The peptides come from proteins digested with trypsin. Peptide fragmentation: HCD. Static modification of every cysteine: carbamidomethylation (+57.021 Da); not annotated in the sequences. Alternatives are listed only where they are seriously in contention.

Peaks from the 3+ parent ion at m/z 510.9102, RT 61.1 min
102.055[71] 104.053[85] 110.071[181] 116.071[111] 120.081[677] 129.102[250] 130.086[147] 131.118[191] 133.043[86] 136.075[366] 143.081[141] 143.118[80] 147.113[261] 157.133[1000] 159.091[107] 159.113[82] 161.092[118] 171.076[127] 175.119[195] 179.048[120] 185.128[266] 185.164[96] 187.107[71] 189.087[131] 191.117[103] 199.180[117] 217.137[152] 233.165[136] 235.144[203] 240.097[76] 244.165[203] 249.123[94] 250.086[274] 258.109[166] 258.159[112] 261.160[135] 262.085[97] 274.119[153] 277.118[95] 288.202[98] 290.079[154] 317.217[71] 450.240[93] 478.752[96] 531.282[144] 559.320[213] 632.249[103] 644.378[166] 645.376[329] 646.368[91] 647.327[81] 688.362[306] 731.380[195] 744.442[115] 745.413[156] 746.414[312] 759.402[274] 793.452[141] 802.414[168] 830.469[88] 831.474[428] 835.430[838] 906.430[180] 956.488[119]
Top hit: CEWVGPAGAGHYVK 90%
Formula: C69H99N19O19S | Measured neutral mass: 1529.709 Da | Peptide ends: one end was not made by the enzyme | Residues whose order the peaks leave open: C1-E2, W3-V4, G8-V13
Assignments: y1+ +K 147.113, y7+ 731.380, y8+ +A 802.414, y9++ +P 450.240, y10+ +G 956.488, y10++ 478.752, b2+ +CE 290.079, b5+ +WVG 632.249, y1-H2O+ 129.102, y1-NH3+ 130.086, a1+ 133.043, a2+ 262.085, E immonium 102.055, H immonium 110.071, Y immonium 136.075, W immonium 159.091